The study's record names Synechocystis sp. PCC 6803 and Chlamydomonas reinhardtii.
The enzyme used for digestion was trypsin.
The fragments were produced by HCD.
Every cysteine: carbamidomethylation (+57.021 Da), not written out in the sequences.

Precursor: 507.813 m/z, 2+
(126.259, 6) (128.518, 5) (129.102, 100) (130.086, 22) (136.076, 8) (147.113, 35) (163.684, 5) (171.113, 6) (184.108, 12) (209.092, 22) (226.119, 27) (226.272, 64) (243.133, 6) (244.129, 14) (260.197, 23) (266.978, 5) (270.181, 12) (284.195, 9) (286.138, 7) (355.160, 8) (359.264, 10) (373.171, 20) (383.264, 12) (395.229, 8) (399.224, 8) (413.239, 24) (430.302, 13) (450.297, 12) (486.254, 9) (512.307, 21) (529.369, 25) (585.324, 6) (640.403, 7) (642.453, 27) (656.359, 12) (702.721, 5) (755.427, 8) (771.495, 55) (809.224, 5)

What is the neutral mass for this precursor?
1013.611 Da, the result of (m/z minus 1.00728) times 2.

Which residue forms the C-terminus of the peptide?
Lysine, symbol K.

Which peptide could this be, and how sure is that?
- DKEIVAVIK	99%

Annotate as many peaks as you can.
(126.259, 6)[?] (128.518, 5)[?] (129.102, 100)[y(1)-H2O] (130.086, 22)[y(1)-NH3] (136.076, 8)[?] (147.113, 35)[y(1)] (163.684, 5)[?] (171.113, 6)[int VA] (184.108, 12)[?] (209.092, 22)[?] (226.119, 27)[b(2)-H2O] (226.272, 64)[?] (243.133, 6)[int EI] (244.129, 14)[b(2)] (260.197, 23)[y(2)] (266.978, 5)[?] (270.181, 12)[int VAV] (284.195, 9)[int IVA] (286.138, 7)[?] (355.160, 8)[b(3)-H2O] (359.264, 10)[y(3)] (373.171, 20)[b(3)] (383.264, 12)[int IVAV] (395.229, 8)[?] (399.224, 8)[?] (413.239, 24)[int EIVA] (430.302, 13)[y(4)] (450.297, 12)[y(8)^2] (486.254, 9)[b(4)] (512.307, 21)[?] (529.369, 25)[y(5)] (585.324, 6)[b(5)] (640.403, 7)[?] (642.453, 27)[y(6)] (656.359, 12)[b(6)] (702.721, 5)[?] (755.427, 8)[b(7)] (771.495, 55)[y(7)] (809.224, 5)[?]

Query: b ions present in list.
b2, b3, b4, b5, b6 and b7.

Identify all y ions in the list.
y1, y2, y3, y4, y5, y6, y7 and y8.